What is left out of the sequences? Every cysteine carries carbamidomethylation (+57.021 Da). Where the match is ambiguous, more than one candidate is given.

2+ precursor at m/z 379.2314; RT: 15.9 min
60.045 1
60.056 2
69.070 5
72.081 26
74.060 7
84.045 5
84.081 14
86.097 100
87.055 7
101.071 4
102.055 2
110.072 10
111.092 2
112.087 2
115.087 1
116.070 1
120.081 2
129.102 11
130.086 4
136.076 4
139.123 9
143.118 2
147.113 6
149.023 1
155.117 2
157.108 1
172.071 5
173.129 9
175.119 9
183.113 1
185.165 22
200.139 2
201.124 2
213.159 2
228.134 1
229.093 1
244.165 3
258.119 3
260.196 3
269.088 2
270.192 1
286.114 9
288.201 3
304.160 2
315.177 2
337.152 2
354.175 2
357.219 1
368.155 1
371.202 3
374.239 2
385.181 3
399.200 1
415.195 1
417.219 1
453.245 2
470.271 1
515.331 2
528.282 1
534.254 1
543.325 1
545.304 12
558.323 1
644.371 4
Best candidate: IVGNNIK
Probability correct: 98%
Theoretical neutral mass: 756.4494 Da | Precursor error: -1.5 ppm | Intensity explained: 67% | Bonds covered: 5 of 6 | Order not shown by the fragments: G3-N4
Annotation: 72.081 immonium V; 84.081 immonium K-NH3; 86.097 immonium L/I; 87.055 immonium N; 129.102 y1-H2O; 130.086 y1-NH3; 147.113 y1; 172.071 GN internal; 185.165 a2; 200.139 NI-CO internal; 213.159 b2; 228.134 NI internal; 229.093 NN internal; 260.196 y2; 286.114 GNN internal; 374.239 y3; 385.181 VGNN internal; 399.200 GNNI internal; 470.271 y4-H2O; 528.282 y5-NH3; 545.304 y5; 644.371 y6

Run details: Source organism: Schistosoma mansoni. Experimental condition: material: male head; time: adult, 45 days after mouse infection; sex: male. Protease: trypsin.